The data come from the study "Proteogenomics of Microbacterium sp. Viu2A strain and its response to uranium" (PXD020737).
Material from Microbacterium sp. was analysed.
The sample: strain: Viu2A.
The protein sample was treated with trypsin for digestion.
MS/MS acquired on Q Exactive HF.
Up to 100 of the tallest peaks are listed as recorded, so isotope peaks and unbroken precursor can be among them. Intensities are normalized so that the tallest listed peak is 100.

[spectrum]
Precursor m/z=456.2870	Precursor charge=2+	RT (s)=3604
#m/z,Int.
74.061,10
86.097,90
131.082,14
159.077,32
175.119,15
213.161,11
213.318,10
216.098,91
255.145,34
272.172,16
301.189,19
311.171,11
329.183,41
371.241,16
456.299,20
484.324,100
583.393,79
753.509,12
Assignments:
175.119 y1 +R
272.172 y2 +P
371.241 y3 +V
484.324 y4 +L
583.393 y5 +V
159.077 b2 +TG
216.098 b3 +G
329.183 b4 +L
255.145 y2-NH3
311.171 b4-H2O
74.061 a1
131.082 a2
301.189 a4
213.161 LV internal
86.097 immonium L/I
Best candidate: TGGLVLVPR
ID confidence: 99%
Modifications: none
Formula: C41H74N12O11
Precursor mass error: -0.6 ppm
Share of listed intensity explained: 93%
Cleavages seen: 7 of 8
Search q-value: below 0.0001